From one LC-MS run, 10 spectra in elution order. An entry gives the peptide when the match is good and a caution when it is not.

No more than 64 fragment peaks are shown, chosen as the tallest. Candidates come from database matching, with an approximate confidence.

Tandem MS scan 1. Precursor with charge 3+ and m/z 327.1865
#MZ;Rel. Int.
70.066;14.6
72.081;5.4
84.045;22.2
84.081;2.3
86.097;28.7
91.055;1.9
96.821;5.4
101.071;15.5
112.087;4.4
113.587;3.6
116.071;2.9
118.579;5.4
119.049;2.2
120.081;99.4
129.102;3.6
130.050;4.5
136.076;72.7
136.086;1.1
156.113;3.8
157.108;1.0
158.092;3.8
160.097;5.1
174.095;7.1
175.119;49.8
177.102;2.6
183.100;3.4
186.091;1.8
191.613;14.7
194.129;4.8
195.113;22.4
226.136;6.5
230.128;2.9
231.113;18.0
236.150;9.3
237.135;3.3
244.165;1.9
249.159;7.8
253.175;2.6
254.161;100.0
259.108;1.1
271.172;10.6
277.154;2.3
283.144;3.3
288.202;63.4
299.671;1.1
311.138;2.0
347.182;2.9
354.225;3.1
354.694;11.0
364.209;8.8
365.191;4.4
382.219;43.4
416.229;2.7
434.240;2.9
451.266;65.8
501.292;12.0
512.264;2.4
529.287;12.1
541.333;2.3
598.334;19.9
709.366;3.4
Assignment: RPQFYIR
Probability correct: 98%
Alternative assignments: none found
Chemical formula: C46H70N14O10 | Bonds covered: 5 of 6 | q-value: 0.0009 | Peptide ends: one end was not made by the enzyme
Assignments: imm(P) (70.07), imm(Q-NH3) (84.05), imm(L/I) (86.10), imm(Q) (101.07), imm(R-NH3) (112.09), b2-H2O 2+ (118.58), imm(F) (120.08), imm(Y) (136.08), y1-H2O (157.11), y1-NH3 (158.09), y1 (175.12), b3-NH3 2+ (183.10), b3 2+ (191.61), y3 2+ (226.14), b2-H2O (236.15), b2-NH3 (237.14), internal YI-CO (249.16), b2 (254.16), y2-NH3 (271.17), internal YI (277.15), internal FY-CO (283.14), y2 (288.20), y4 2+ (299.67), internal FY (311.14), a3 (354.23), b3-H2O (364.21), b3-NH3 (365.19), b3 (382.22), y3-NH3 (434.24), y3 (451.27), a4 (501.29), b4-NH3 (512.26), b4 (529.29), y4 (598.33), y5-NH3 (709.37)

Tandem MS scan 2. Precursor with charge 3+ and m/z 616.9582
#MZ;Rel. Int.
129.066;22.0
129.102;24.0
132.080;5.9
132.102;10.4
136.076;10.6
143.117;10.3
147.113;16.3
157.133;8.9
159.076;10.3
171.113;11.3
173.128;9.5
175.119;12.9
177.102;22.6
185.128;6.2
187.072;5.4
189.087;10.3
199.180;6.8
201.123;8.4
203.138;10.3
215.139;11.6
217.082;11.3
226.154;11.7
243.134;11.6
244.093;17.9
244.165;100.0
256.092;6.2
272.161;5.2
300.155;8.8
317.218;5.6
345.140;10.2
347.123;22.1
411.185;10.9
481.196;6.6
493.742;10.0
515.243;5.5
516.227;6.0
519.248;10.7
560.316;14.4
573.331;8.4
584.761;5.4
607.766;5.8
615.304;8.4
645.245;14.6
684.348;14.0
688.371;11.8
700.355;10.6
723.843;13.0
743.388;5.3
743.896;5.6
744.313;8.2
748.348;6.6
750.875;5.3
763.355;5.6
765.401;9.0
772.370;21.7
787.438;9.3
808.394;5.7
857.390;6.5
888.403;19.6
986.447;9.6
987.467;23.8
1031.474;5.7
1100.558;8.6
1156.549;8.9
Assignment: ASSSGGM(ox)VGFANPDQHLR as its M+2 isotope
Probability correct: 40%
Alternative assignments: another sequence or form (confidence 60%)
Assignments: b2 (159.08), y1 (175.12), y6 (765.40), y17 2+ (888.40)

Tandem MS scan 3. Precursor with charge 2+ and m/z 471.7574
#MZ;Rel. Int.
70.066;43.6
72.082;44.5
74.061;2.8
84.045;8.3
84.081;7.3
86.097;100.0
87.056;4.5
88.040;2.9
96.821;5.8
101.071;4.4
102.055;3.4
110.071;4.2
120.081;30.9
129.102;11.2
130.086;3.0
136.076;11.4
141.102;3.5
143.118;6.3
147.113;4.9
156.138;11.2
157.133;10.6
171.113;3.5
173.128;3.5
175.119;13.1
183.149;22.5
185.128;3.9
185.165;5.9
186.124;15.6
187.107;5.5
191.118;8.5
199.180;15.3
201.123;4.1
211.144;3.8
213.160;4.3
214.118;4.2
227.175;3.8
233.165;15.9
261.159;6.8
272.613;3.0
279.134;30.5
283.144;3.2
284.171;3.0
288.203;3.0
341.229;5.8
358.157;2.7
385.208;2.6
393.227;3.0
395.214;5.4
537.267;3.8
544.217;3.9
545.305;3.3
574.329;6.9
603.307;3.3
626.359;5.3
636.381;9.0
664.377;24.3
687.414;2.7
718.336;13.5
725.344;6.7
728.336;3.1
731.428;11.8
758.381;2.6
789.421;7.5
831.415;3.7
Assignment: unassigned

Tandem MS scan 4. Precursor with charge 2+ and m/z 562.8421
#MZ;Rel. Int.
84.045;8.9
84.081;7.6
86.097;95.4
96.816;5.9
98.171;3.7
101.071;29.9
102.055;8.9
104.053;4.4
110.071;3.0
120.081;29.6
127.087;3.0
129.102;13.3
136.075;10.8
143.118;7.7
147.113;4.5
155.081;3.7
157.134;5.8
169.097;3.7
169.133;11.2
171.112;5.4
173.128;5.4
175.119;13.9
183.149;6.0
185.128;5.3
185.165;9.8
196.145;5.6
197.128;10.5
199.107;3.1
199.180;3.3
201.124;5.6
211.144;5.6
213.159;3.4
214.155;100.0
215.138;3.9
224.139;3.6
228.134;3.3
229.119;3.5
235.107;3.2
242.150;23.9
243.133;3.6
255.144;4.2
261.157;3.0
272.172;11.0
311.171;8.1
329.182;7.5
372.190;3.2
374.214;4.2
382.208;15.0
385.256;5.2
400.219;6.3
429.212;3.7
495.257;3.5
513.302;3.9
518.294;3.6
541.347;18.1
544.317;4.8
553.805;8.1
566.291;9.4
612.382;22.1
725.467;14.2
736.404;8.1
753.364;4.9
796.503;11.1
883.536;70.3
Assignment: (cam)-AISALAGVLPR
Probability correct: 65%
Alternative assignments: another sequence or form (confidence 35%)
Assignments: imm(L/I) (86.10), a1 (101.07), internal AL-CO (157.13), internal IS-CO (173.13), y1 (175.12), internal LP-CO (183.15), internal AL (185.13), internal VL-CO (185.17), internal IS (201.12), internal LP (211.14), internal VL (213.16), a2 (214.16), b2-H2O (224.14), internal AGV (228.13), b2 (242.15), y2-NH3 (255.14), y2 (272.17), b3-H2O (311.17), b3 (329.18), b4-H2O (382.21), y3 (385.26), b4 (400.22), b5 (513.30), y5 (541.35), y6 (612.38), y7 (725.47), y8 (796.50), y9 (883.54)

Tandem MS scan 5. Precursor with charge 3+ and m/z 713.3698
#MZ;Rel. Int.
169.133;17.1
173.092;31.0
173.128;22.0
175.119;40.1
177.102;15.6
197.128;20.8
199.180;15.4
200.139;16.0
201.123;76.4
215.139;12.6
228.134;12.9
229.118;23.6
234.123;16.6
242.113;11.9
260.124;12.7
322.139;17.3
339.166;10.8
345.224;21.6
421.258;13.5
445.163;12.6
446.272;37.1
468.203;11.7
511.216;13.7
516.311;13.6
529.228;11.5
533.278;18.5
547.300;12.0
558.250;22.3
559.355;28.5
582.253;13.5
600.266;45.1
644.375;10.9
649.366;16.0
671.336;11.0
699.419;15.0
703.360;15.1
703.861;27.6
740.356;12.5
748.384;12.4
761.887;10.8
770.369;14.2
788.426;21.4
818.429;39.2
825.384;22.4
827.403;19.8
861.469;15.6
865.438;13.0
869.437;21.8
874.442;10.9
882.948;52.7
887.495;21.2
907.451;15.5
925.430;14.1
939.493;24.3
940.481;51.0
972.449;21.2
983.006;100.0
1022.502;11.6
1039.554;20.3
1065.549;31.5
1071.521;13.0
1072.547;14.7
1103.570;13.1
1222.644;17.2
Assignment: TASLEIRPFQETDLDFVR as its M+1 isotope
Probability correct: 99%
Alternative assignments: none found
Chemical formula: C95H149N25O31 | Bonds covered: 9 of 17 | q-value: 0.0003
Assignments: b2 (173.09), y1 (175.12), b3-H2O (242.11), b3 (260.12), y3 (421.26), y5 (649.37), y12 2+ (761.89), y13 2+ (818.43), y7 (865.44), y14-NH3 2+ (874.44), y14 2+ (882.95), y15 2+ (939.49), y16 2+ (983.01)

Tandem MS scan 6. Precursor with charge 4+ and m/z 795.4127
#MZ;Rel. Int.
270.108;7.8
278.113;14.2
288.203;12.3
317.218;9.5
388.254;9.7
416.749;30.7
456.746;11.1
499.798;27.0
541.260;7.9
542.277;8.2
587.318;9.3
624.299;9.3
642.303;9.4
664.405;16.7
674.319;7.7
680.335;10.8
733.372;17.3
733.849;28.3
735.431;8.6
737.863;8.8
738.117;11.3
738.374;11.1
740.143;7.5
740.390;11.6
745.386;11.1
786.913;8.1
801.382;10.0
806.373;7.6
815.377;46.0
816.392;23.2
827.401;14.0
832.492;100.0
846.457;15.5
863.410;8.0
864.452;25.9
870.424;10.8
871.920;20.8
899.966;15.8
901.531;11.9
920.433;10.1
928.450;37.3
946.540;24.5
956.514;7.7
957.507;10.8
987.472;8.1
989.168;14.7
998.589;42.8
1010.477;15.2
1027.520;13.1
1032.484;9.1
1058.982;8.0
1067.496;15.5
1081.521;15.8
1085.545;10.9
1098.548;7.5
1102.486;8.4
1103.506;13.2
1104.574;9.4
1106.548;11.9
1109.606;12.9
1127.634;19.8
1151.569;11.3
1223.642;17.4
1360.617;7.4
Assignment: LVPGN(deam)GTITINGRPGDNYLNYNPAYIAAVK as its M+2 isotope
Probability correct: 45%
Alternative assignments: LVPGNGTITIN(deam)GRPGDNYLNYNPAYIAAVK as its M+2 isotope (confidence 35%); LVPGNGTITINGRPGDN(deam)YLNYNPAYIAAVK as its M+2 isotope (confidence 10%)
Assignments under the best match: internal PGN(deam) (270.11), y3 (317.22), y4 (388.25), y8 2+ (416.75), internal PGN(deam)GTI (541.26), internal PAYIAA (587.32), y6 (664.41), y7 (735.43), y8 (832.49), y23 3+ (846.46), y9 (946.54), y10 (1109.61), y11 (1223.64)

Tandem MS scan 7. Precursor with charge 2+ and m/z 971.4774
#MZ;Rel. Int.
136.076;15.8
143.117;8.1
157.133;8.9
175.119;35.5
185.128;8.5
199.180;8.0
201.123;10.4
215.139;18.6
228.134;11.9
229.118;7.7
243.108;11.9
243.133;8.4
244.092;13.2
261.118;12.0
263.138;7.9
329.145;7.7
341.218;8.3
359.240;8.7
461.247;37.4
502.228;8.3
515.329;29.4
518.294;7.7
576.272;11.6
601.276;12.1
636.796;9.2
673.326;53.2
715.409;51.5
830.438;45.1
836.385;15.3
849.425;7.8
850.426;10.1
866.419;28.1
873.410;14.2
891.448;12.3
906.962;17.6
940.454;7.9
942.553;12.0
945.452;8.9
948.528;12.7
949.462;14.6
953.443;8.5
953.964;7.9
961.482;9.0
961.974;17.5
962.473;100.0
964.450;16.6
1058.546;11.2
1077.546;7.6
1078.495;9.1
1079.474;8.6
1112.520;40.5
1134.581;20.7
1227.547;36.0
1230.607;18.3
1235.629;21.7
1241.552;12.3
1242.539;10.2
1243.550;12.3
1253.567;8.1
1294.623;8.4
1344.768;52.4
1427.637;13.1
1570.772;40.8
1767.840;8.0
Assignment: no confident match

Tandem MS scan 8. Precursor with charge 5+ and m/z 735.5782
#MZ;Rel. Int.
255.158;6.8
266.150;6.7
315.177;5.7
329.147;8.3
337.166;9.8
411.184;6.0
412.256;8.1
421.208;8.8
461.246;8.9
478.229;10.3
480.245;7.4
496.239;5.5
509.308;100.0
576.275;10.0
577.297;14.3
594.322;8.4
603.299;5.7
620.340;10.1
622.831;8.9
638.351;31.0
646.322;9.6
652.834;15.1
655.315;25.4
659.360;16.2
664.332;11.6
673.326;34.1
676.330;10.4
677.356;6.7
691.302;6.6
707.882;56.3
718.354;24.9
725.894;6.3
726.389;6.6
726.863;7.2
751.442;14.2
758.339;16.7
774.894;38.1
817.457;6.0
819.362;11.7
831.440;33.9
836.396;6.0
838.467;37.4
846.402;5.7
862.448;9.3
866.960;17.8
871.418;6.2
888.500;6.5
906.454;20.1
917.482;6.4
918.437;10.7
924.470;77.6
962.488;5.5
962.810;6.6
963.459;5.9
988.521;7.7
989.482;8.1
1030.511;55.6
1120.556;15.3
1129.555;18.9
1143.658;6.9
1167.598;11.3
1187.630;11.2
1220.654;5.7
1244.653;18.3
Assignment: DSERPEIVLQHMLIADPDPTPPPEGVSLEPPAPK as its M+2 isotope
Probability correct: 90%
Alternative assignments: none found
Chemical formula: C163H259N41O53S | Bonds covered: 16 of 33 | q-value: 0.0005
Assignments: y5 2+ (255.16), internal PPA (266.15), internal PDPT (411.18), y4 (412.26), internal PPPE (421.21), internal PPPEG (478.23), internal PPEGV (480.25), y5 (509.31), internal PPPEGV (577.30), y6-H2O (620.34), y6 (638.35), b11 2+ (652.83), y13 2+ (659.36), y14 2+ (707.88), b12 2+ (718.35), y7 (751.44), b13 2+ (774.89), b14 2+ (831.44), y8 (838.47), b15 2+ (866.96), b16 2+ (924.47), b18 2+ (1030.51), b20-H2O 2+ (1120.56), b20 2+ (1129.56), b10 (1167.60), y12 (1220.65)

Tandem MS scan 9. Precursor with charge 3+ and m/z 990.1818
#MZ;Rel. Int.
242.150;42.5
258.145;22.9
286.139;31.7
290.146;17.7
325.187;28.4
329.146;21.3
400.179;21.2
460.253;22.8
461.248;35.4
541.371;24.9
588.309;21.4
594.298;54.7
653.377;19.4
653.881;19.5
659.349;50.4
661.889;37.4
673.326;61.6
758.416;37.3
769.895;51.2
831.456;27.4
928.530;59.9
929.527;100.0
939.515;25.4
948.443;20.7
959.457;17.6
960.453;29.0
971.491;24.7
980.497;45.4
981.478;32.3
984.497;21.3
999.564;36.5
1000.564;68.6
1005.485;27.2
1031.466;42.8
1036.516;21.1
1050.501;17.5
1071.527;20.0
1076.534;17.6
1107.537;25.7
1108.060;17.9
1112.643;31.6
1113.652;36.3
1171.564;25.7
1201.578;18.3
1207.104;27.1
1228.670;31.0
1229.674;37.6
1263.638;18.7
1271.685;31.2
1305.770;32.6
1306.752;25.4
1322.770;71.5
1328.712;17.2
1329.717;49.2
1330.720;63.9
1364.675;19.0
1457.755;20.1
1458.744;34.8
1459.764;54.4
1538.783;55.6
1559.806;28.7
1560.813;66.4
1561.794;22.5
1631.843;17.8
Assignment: LQAQLAEAASAGSQLAAMEVSSHALVQER as its M+2 isotope
Probability correct: 55%
Alternative assignments: TTTVTGIEMFKKSLDEGMAGDNAGLLLR (confidence 15%); another sequence or form (confidence 30%)
Assignments under the best match: b2 (242.15), y8-H2O 2+ (461.25), y8 (939.52), y21 2+ (1071.53), y23 2+ (1171.56), y24 2+ (1207.10), y25 2+ (1263.64)

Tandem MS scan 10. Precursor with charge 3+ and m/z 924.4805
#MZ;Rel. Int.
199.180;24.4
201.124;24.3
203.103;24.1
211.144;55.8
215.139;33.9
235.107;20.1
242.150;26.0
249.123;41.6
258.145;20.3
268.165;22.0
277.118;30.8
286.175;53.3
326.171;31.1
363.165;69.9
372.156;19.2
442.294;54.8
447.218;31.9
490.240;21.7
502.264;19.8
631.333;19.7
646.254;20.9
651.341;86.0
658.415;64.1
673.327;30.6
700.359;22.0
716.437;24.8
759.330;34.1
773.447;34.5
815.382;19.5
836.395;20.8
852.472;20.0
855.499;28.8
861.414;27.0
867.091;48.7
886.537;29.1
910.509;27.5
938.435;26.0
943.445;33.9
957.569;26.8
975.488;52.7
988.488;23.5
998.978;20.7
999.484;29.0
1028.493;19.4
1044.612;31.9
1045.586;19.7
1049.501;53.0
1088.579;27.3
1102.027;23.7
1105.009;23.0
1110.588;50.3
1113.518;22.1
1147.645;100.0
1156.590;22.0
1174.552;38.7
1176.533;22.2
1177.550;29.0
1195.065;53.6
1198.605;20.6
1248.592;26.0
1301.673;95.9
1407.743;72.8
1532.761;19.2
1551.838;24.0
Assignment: TIAIQPEVILM(ox)DEPC(cam)SALDPISTLK as its M+1 isotope
Probability correct: 90%
Alternative assignments: none found
Chemical formula: C121H204N28O41S2 | Bonds covered: 9 of 24 | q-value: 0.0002
Assignments: b2 (215.14), b3-H2O (268.17), b3 (286.18), internal PEV (326.17), y12 2+ (651.34), y6 (658.42), y7 (773.45), b8 (852.47), y8 (886.54), y9 (957.57), y10 (1044.61), y12 (1301.67)

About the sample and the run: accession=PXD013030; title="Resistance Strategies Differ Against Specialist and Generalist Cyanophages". Sample conditions: organism: Synechococcus; treatment: cyanophage infection. Digest: trypsin. Measured on Q Exactive (HCD).